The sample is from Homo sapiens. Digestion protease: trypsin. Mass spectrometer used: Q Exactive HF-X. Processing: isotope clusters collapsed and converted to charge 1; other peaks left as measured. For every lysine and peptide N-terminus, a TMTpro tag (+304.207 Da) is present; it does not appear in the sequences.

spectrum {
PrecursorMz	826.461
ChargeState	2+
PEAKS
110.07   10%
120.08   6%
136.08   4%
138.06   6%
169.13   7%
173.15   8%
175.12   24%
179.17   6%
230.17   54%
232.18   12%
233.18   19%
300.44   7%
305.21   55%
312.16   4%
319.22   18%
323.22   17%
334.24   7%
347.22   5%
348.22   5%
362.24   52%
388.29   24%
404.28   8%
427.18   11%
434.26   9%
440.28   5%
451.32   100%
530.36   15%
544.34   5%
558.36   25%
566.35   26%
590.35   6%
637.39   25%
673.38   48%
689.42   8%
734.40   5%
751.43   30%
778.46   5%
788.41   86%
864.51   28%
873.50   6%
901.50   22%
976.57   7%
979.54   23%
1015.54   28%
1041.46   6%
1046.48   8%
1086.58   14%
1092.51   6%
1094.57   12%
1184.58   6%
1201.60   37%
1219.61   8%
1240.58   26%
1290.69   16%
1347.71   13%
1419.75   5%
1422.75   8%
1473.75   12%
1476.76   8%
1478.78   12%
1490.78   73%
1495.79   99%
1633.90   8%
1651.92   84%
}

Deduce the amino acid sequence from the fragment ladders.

Precursor: m/z 826.461; charge: 2+; neutral mass: 1650.907 Da.

y ladder, read from the C-terminal end, beginning with water plus a proton (19.018):
y1 451.32: +432.30 = K(+304.21)
y2 566.35: +115.03 = D
y3 637.39: +71.04 = A
y4 751.43: +114.04 = N
y5 864.51: +113.08 = L/I
y6 979.54: +115.03 = D
y7 1094.57: +115.03 = D
y9 1290.69: +196.12 = a gap that fits P + V (order open)
MH+ minus the last y ion: 361.22 = G with the terminal +304.21

b series | from N-terminus | start H+ (1.007):
b1 362.24: +361.23 = G with the terminal +304.21
b3 558.36: +196.12 = a gap that fits P + V (order open)
b4 673.38: +115.02 = D
b5 788.41: +115.03 = D
b6 901.50: +113.09 = L/I
b7 1015.54: +114.04 = N
b8 1086.58: +71.04 = A
b9 1201.60: +115.02 = D
Last b ion to whole peptide (MH+, less water): 432.30 = K(+304.21)

These steps get as far as G{196.12}DDLNADK, leaving the gaps open. L = Leu or Ile.

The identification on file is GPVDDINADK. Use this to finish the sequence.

PV weighs 196.121, for the gap of 196.12.
Whole peptide: calculated 1650.907 Da, measured 1650.907.

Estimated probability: 99%
Peak annotations:
* 305.21 = cleaved tag
* 312.16 = int PVD
* 334.24 = a1
* 362.24 = b1
* 427.18 = int PVDD
* 451.32 = y1
* 530.36 = a3
* 558.36 = b3
* 566.35 = y2
* 637.39 = y3
* 673.38 = b4
* 734.40 = y4-NH3
* 751.43 = y4
* 788.41 = b5
* 864.51 = y5
* 873.50 = a6
* 901.50 = b6
* 979.54 = y6
* 1015.54 = b7
* 1086.58 = b8
* 1094.57 = y7
* 1184.58 = b9-NH3
* 1201.60 = b9
* 1290.69 = y9
* 1651.92 = precursor